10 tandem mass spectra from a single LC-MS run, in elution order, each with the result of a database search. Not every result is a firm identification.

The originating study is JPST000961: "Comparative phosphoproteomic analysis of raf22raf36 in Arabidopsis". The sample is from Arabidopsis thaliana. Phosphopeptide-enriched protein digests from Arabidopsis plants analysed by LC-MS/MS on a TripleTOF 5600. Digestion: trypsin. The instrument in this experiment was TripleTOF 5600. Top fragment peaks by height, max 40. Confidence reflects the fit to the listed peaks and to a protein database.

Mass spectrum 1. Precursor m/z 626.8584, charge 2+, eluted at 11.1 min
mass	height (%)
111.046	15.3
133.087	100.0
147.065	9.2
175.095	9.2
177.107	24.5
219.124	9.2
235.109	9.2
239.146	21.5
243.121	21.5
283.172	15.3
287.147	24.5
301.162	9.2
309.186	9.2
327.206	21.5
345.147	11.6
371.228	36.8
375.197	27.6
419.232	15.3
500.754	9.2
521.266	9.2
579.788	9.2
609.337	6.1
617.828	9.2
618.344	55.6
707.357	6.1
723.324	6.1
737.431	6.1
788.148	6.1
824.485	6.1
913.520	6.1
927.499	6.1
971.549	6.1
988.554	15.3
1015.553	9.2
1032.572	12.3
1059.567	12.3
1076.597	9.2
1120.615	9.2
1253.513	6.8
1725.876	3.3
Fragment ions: no ion series assigned
Likeliest peptide: not identified
Precursor neutral mass: 1251.702 Da

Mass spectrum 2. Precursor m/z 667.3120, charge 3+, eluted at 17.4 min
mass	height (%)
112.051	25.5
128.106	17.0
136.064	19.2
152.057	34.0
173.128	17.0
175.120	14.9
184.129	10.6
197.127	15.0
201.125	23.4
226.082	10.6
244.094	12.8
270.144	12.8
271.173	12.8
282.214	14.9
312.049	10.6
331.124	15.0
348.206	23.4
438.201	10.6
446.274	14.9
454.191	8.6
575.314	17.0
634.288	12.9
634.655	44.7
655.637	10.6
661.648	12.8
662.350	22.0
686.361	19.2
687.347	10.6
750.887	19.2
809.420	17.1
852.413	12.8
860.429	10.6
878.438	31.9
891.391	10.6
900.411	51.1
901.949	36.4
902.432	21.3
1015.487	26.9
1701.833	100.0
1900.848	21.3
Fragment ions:
1701.83: y(15)-H3PO4
900.41: y(15)²⁺
634.66: precursor-H3PO4³⁺
901.95: y(16)-H3PO4²⁺
878.44: y(8)-H3PO4
201.13: b(2)
662.35: y(6)
1900.85: y(16)
686.36: y(12)-H3PO4²⁺
750.89: y(13)-H3PO4²⁺
809.42: y(7)
173.13: a(2)
575.31: y(5)
331.12: internal SNE
175.12: y(1)
446.27: y(4)
244.09: internal NE
270.14: b(3)-H2O
661.65: precursor-NH3³⁺
226.08: internal NE-H2O
Likeliest peptide: VTSNEVTRHS(ph)FSESALR
Confidence: probable
Also possible: VTSNEVT(ph)RHSFSESALR, unlikely
Theoretical neutral mass: 1998.9160 Da
Precursor neutral mass: 1998.914 Da

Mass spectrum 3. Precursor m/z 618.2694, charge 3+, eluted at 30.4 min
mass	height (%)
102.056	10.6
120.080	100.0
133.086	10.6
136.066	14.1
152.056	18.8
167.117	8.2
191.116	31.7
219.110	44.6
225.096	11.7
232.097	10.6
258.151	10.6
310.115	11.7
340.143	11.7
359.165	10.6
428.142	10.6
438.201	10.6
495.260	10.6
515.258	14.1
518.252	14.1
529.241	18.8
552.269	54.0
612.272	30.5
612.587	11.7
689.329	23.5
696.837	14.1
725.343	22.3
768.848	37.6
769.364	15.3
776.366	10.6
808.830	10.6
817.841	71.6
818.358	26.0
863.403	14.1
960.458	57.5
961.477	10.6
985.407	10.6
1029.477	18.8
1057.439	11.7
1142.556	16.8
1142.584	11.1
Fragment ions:
120.08: imm(F)
817.84: y(15)²⁺
960.46: y(9)
552.27: y(5)
219.11: b(2)
768.85: y(15)-H3PO4²⁺
191.12: a(2)
612.27: precursor-H2O³⁺
689.33: y(6)
725.34: y(14)-H3PO4²⁺
1029.48: y(10)-H3PO4
1142.56: y(11)-H3PO4
696.84: y(13)-H3PO4²⁺
863.40: y(8)
225.10: internal SH
612.59: precursor-NH3³⁺
495.26: y(4)
776.37: y(7)
808.83: y(15)-H2O²⁺
Likeliest peptide: FASGSYLS(ph)PSSHGYGQK
Confidence: confident
Also possible: nothing close
Theoretical neutral mass: 1851.7829 Da
Precursor neutral mass: 1851.786 Da

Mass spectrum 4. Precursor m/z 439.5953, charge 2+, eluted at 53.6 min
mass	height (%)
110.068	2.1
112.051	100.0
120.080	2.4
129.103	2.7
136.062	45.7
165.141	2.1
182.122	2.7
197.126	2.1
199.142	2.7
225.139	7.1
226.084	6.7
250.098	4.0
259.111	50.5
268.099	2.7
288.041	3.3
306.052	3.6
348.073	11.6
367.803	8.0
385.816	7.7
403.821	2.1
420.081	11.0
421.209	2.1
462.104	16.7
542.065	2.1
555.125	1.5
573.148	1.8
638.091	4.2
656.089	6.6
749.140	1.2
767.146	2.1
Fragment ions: no ion series assigned
Likeliest peptide: unknown
Precursor neutral mass: 877.176 Da

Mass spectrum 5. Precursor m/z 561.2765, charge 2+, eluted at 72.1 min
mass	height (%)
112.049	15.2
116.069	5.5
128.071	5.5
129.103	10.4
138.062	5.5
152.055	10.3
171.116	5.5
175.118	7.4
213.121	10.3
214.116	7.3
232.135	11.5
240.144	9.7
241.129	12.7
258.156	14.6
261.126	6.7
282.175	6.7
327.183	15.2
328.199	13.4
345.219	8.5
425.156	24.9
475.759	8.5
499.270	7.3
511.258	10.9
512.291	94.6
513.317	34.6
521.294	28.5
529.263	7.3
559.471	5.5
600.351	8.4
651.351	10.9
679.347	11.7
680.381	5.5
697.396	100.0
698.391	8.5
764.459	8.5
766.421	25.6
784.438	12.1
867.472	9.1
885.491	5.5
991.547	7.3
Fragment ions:
697.40: y(7)
512.29: precursor-H3PO4²⁺
513.32: y(5)
766.42: y(8)-H3PO4
425.16: b(3)
327.18: b(3)-H3PO4
258.16: b(2)
328.20: y(3)-NH3
241.13: b(2)-NH3
679.35: b(7)-H3PO4
511.26: b(5)-H3PO4
240.14: b(2)-H2O
345.22: y(3)
600.35: y(6)
175.12: y(1)
680.38: y(7)-NH3
Likeliest peptide: TRS(ph)PSPALGR
Confidence: confident
Also possible: nothing close
Theoretical neutral mass: 1120.5390 Da
Precursor neutral mass: 1120.538 Da

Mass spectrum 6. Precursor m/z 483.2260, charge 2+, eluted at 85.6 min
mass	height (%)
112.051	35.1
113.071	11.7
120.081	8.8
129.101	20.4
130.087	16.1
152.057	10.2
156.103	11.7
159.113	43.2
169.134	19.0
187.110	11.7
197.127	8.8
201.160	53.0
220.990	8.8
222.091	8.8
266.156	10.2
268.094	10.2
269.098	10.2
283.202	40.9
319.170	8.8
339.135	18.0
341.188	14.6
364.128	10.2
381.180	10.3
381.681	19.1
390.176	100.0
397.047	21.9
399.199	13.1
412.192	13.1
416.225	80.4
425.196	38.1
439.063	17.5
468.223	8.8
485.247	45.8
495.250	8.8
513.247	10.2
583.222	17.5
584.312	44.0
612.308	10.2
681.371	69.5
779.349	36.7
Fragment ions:
390.18: y(7)²⁺
416.23: y(4)
681.37: y(7)-H3PO4
485.25: y(5)-H3PO4
584.31: y(6)-H3PO4
159.11: a(2)
779.35: y(7)
169.13: internal VP-CO
583.22: y(5)
341.19: y(7)-H3PO4²⁺
399.20: y(4)-NH3
187.11: b(2)
364.13: internal PVS(ph)
197.13: internal VP
319.17: y(3)
Likeliest peptide: SVPVS(ph)PGSR
Confidence: confident
Also possible: nothing close
Theoretical neutral mass: 964.4379 Da
Precursor neutral mass: 964.437 Da

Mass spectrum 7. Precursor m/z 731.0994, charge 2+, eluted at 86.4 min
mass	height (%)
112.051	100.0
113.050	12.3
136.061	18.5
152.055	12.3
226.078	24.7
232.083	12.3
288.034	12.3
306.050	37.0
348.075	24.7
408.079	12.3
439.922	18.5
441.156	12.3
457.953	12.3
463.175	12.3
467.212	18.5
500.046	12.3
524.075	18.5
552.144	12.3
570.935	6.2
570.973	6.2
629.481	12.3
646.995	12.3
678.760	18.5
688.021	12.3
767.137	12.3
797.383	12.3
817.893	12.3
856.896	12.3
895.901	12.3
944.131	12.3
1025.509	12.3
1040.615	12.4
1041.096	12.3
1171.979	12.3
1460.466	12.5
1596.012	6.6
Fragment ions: no ion series assigned
Likeliest peptide: no confident match
Precursor neutral mass: 1460.184 Da

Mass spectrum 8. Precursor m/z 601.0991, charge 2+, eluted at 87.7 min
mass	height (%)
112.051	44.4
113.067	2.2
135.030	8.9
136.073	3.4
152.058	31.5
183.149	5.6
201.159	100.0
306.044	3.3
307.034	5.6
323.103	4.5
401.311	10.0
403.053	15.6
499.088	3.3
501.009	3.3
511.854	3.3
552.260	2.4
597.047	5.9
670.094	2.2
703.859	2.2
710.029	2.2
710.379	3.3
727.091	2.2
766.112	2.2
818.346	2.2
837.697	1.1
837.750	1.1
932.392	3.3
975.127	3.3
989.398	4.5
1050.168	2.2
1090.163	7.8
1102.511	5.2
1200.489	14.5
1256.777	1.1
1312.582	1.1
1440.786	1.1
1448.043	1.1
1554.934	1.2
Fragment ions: no ion series assigned
Likeliest peptide: no reliable match
Precursor neutral mass: 1200.184 Da

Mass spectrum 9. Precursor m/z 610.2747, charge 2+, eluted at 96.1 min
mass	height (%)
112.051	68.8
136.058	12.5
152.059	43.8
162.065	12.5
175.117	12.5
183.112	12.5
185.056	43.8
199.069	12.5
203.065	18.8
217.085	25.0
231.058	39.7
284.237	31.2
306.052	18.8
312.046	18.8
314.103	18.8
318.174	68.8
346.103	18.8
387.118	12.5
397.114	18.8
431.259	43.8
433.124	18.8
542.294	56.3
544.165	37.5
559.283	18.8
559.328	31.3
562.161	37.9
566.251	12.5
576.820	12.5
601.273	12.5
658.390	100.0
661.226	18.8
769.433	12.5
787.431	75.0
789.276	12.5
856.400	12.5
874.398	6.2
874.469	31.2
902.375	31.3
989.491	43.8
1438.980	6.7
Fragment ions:
658.39: y(6)
787.43: y(7)
318.17: y(3)
542.29: y(5)-NH3
431.26: y(4)
989.49: y(9)
231.06: b(2)
562.16: b(5)
559.33: y(5)
902.38: b(8)
874.47: y(8)
203.07: a(2)
433.12: b(4)
661.23: b(6)
601.27: precursor-H2O²⁺
769.43: y(7)-H2O
789.28: b(7)
Likeliest peptide: DDDSEVQIGNK
Confidence: confident
Also possible: nothing close
Theoretical neutral mass: 1218.5364 Da
Precursor neutral mass: 1218.535 Da

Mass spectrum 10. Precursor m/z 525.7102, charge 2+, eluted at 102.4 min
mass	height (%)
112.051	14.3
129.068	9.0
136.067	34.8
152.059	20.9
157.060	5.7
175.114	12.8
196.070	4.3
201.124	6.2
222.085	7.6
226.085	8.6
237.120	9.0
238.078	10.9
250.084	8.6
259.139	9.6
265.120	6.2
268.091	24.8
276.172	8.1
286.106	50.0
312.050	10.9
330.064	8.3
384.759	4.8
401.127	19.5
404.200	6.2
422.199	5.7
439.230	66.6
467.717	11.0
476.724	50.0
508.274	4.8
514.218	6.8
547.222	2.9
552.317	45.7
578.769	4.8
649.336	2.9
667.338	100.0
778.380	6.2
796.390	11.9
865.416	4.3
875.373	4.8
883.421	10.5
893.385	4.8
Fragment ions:
667.34: y(5)
439.23: y(3)
476.72: precursor-H3PO4²⁺
286.11: b(3)-H3PO4
552.32: y(4)
401.13: b(4)-H3PO4
796.39: y(6)
883.42: y(7)
259.14: y(2)-NH3
276.17: y(2)
514.22: b(5)-H3PO4
265.12: internal YT
778.38: y(6)-H2O
157.06: b(2)-H3PO4
422.20: y(3)-NH3
865.42: y(7)-H2O
649.34: y(5)-H2O
Likeliest peptide: S(ph)SEDIYTR
Confidence: likely
Also possible: SS(ph)EDIYTR, unlikely
Precursor neutral mass: 1049.406 Da